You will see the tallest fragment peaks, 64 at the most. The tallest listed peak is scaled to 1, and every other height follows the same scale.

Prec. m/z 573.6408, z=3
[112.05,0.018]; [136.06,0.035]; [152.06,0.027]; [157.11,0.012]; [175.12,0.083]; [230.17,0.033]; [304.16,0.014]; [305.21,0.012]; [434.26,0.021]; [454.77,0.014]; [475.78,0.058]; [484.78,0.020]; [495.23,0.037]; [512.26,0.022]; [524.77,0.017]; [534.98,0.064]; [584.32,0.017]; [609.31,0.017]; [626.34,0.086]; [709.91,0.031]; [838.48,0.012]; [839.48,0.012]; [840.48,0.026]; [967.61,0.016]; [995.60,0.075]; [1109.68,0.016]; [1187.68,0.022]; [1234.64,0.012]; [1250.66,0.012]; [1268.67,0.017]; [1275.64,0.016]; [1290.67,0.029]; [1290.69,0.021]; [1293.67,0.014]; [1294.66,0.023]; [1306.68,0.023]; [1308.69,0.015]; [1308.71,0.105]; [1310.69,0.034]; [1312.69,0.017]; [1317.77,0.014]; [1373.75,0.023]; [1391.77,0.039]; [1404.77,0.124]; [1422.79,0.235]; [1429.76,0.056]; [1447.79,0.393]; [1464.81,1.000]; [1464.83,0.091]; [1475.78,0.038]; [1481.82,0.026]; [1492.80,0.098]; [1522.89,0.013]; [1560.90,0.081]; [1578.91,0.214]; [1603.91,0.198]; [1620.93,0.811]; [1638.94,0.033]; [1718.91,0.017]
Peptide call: [+304.2071]-EK[+304.2071]EPS[+79.9663]RER
Certainty: probable
Alternatives: none
PTMs: a TMTpro tag on the N-terminus, a TMTpro tag on K2 and phosphorylation on S5; Calculated monoisotopic mass: 1717.9009 Da; Mass error: -0.2 ppm; Intensity explained: 8%; Bond coverage: 4 of 7; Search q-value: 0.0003; Species: Mus musculus; Precursor neutral mass: 1717.901 Da; Stretches of unproven order: K2-E3, P4-R6
Explained peaks:
y5-H3PO4	626.34
y1	175.12
b3	995.60
y7-H3PO4	1187.68
b1	434.26
prec	1718.91
a3	967.61
b6-H3PO4	1317.77
y2	304.16
y1-H2O	157.11
cleaved tag	305.21

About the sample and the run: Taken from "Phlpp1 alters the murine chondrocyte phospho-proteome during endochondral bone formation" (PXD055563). Organism: Mus musculus. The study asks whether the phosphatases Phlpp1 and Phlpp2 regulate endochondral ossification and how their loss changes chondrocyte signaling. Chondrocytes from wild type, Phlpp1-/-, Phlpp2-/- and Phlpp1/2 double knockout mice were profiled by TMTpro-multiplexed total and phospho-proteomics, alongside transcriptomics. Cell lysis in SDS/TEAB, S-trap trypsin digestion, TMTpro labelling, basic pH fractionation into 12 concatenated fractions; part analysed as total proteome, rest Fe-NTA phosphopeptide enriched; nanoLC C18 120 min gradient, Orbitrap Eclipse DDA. Experimental condition: material: chondrocytes; extract: phosphopeptide enriched (Fe-NTA); fraction: 06. Enzyme: trypsin.